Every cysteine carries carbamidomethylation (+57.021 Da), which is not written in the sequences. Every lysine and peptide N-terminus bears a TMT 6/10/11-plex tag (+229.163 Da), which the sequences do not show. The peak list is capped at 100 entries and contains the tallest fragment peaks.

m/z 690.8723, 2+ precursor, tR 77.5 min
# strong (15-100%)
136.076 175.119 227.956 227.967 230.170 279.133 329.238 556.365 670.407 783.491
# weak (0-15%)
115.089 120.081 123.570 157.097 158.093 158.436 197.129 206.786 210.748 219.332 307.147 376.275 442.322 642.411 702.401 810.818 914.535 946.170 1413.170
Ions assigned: 136.076 is immonium Y | 230.170 is whole tag | 279.133 is y2 | 329.238 is b1 | 442.322 is b2 | 556.365 is b3 | 642.411 is a4 | 670.407 is b4 | 783.491 is b5 | 914.535 is b6
Leading candidate: VINNIMTSPY
Confidence: 99%
Elemental formula: C59[13C]4H102N13[15N]O18S | Intensity explained: 60% | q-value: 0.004 | Protein: Tubulin gamma-2 chain (gammaTub37C, P42271) | Species: Drosophila melanogaster | Measured neutral mass: 1379.730 Da | Stretches of unproven order: T7-S8, P9-Y10

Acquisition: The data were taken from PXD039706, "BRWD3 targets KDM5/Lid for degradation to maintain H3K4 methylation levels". Material from Drosophila melanogaster was analysed. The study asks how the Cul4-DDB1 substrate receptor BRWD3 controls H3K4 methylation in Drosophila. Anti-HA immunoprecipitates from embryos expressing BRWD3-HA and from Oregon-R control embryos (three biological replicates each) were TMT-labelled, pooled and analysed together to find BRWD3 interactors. Digestion of the proteins employed trypsin. Spectra from Orbitrap Fusion, fragmentation method HCD.